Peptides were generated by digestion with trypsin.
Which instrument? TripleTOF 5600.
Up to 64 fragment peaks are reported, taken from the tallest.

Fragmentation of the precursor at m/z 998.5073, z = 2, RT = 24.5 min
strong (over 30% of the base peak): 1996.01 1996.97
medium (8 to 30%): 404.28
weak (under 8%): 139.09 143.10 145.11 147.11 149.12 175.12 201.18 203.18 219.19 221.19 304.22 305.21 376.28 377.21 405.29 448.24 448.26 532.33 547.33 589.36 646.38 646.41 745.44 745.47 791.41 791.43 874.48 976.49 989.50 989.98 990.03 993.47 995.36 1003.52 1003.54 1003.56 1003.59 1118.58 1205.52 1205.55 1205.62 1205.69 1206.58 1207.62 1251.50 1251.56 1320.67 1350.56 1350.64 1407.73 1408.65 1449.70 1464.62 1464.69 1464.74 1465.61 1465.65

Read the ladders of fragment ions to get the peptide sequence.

In neutral form, the 2+ precursor at m/z 998.5073 has a mass of 1995.000 Da.

y ions in order from the C-terminus, measured from water plus a proton (19.018):
y1 175.12: +156.10 = R
y3 377.21: +202.09 = a gap that could be A + M, or T + T
y4 448.26: +71.05 = A
y5 547.33: +99.07 = V
y6 646.38: +99.05 = V
y7 745.47: +99.09 = V
y9 1003.54: +258.07 = possibly E + E
y10 1118.58: +115.04 = D
y11 1205.62: +87.04 = S
y ion 1464.69: +259.07 = an unread stretch
From the end of the y ladder to the whole peptide (MH+): 531.32 = a gap that could be L/I + N, or Q + V, after taking off the terminal +304.21

The b-ion series, read from the N-terminus, with a start of 1.007 (one proton):
b1 404.28: +403.27 = V with the terminal +304.21
b2 532.33: +128.05 = Q
b3 589.36: +57.03 = G
b5 791.41: +202.05 = a gap that could be D + S
b7 993.47: +202.06 = a gap that could be A + M, or D + S
b9 1251.56: +258.09 = possibly E + E
b10 1350.64: +99.08 = V
b11 1449.70: +99.06 = V

These steps get as far as (+304.21)-VQG[202.05 Da]SD[258.09 Da]VVVA[202.09 Da]R, leaving the gaps open.

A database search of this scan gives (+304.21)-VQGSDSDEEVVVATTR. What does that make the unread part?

202.05 Da is SD, whose residues add up to 202.059.
258.09 Da is EE, whose residues add up to 258.085.
202.09 Da is TT, whose residues add up to 202.095.
The whole peptide comes to 1995.006 Da, against 1995.000 measured.

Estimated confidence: 99%
Peaks accounted for:
175.12: y1
377.21: y3
448.26: y4
547.33: y5
646.38: y6
745.47: y7
1003.54: y9
1118.58: y10
1205.62: y11
1464.69: y14
404.28: b1
532.33: b2
589.36: b3
791.41: b5
993.47: b7
1251.56: b9
1350.64: b10
1449.70: b11
376.28: a1
989.50: parent-H2O(2+)
1996.01: parent
305.21: whole tag